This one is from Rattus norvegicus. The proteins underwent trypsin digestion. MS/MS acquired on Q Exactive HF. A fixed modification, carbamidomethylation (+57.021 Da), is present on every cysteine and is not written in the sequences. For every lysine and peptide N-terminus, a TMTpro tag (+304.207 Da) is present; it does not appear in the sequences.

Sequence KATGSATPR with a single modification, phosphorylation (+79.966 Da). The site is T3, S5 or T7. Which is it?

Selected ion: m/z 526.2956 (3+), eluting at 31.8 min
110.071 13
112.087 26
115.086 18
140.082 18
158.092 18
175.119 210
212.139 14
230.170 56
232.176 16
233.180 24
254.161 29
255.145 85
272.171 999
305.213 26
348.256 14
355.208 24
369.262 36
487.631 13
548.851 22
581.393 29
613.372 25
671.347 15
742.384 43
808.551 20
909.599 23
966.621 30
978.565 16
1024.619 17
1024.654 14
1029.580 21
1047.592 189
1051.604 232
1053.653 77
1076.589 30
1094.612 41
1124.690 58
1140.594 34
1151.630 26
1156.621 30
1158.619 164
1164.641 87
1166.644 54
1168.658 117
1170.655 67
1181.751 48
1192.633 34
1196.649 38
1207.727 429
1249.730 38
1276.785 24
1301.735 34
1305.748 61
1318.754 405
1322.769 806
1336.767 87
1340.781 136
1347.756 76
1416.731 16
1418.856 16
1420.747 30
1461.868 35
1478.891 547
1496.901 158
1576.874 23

It is on T7, making the peptide KATGSAT[Phospho]PR. With the modification on T7 there is a fit to b5 at 1053.653 and b6 at 1124.690; with it on S5 there is not. The ion evidence from b4 at 966.621, b5 at 1053.653 and b6 at 1124.690 matches a modified T7 and not a modification on T3.

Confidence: 0.99
Identified fragments: 112.087 = R-17 immonium, 158.092 = y1-17, 175.119 = y1, 254.161 = y2-18, 255.145 = y2-17, 272.171 = y2, 305.213 = tag ion, 355.208 = y3-98, 369.262 = b1(2+), 671.347 = y7-98, 742.384 = y8-98, 808.551 = b2, 909.599 = b3, 966.621 = b4, 1053.653 = b5, 1124.690 = b6, 1207.727 = b7-98, 1576.874 = precursor